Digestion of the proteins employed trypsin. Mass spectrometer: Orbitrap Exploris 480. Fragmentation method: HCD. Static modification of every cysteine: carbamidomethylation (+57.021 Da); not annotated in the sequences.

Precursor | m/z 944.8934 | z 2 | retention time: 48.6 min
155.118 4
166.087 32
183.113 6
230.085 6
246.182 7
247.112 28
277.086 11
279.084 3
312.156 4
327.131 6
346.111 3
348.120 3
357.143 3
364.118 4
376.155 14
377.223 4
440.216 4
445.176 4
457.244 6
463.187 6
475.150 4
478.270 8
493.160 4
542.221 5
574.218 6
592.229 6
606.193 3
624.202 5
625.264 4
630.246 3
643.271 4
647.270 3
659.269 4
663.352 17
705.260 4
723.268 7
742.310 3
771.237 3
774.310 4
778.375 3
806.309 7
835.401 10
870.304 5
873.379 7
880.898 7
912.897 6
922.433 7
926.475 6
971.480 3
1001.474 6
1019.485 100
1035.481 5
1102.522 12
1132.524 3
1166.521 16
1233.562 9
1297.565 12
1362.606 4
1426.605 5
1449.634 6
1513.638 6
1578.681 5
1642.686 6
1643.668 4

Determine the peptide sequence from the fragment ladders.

Neutral mass 1887.772 Da (precursor m/z 944.8934, 2+).

The y series is read from the C-terminus and starts from water plus a proton (19.018):
y2 246.182: +227.164 = possibly K + V (order not shown)
y3 377.223: +131.041 = M
y4 478.270: +101.047 = T
y6 663.352: +185.082 = possibly A + N, or G + Q (order not shown)
y7 778.375: +115.023 = D
y8 835.401: +57.026 = G
y9 922.433: +87.032 = S
y10 1019.485: +97.052 = P
y11 1166.521: +147.036 = M(+15.99)
y12 1297.565: +131.044 = M
y13 1426.605: +129.040 = E
y14 1513.638: +87.033 = S
y15 1642.686: +129.048 = E
Step from the last y ion to MH+: 246.09 = possibly M(+15.99) + V (order not shown)

Reading the b ions from the N-terminus, with a proton (1.007) as the start:
b2 247.112: +246.105 = possibly M(+15.99) + V (order not shown)
b3 376.155: +129.043 = E
b4 463.187: +87.032 = S
b5 592.229: +129.042 = E
b6 723.268: +131.039 = M
b7 870.304: +147.036 = M(+15.99)

Putting the steps together: {246.105}ESEMM(ox)PSGD{185.082}TM{227.164}. This is not a full sequence.

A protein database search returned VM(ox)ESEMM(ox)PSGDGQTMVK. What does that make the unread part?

VM(ox) accounts for the 246.105 gap (calc. 246.104).
GQ accounts for the 185.082 gap (calc. 185.080).
VK accounts for the 227.164 gap (calc. 227.163).
Its calculated mass is 1887.772 Da, and the precursor gives 1887.772.

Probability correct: 99%
Peak labels: 183.113 -> b2-CH4SO, 246.182 -> y2, 247.112 -> b2, 277.086 -> int M(ox)E, 279.084 -> int MM(ox), 312.156 -> b3-CH4SO, 357.143 -> int PSGD, 364.118 -> int M(ox)ES, 376.155 -> b3, 377.223 -> y3, 445.176 -> b4-H2O, 463.187 -> b4, 478.270 -> y4, 493.160 -> int M(ox)ESE, 542.221 -> int PSGDGQ, 574.218 -> b5-H2O, 592.229 -> b5, 659.269 -> b6-CH4SO, 663.352 -> y6, 705.260 -> b6-H2O, 723.268 -> b6, 778.375 -> y7, 806.309 -> b7-CH4SO, 835.401 -> y8, 870.304 -> b7, 912.897 -> p-CH4SO^2, 922.433 -> y9, 1001.474 -> y10-H2O, 1019.485 -> y10, 1102.522 -> y11-CH4SO, 1166.521 -> y11, 1233.562 -> y12-CH4SO, 1297.565 -> y12, 1362.606 -> y13-CH4SO, 1426.605 -> y13, 1449.634 -> y14-CH4SO, 1513.638 -> y14, 1578.681 -> y15-CH4SO, 1642.686 -> y15